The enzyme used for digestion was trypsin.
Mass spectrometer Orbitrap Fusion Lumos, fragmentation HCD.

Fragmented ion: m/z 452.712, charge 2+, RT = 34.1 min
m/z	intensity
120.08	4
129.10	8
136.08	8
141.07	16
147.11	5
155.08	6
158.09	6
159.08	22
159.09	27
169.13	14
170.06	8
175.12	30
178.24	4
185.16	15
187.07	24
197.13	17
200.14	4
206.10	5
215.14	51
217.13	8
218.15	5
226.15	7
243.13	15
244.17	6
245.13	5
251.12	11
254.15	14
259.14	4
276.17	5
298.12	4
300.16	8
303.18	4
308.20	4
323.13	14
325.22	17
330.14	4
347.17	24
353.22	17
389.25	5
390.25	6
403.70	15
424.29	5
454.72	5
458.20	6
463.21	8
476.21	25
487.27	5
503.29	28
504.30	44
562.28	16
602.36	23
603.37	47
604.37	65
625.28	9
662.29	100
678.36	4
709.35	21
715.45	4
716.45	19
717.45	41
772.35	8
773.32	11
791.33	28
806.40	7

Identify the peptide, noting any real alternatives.
LEWEGDR (99%)

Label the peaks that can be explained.
158.09 = y1-NH3, 159.09 = immonium W, 175.12 = y1, 215.14 = a2, 243.13 = b2, 323.13 = y5-NH3²⁺, 330.14 = y3-NH3, 347.17 = y3, 458.20 = y4-H2O, 476.21 = y4, 662.29 = y5, 773.32 = y6-H2O, 791.33 = y6
Probable co-eluting peptide: VPFVC(+57.02)GAR, charge 2, m/z 453.24; its peaks: 197.13 = b2, 303.18 = y3, 463.21 = y4, 562.28 = y5, 709.35 = y6, 806.40 = y7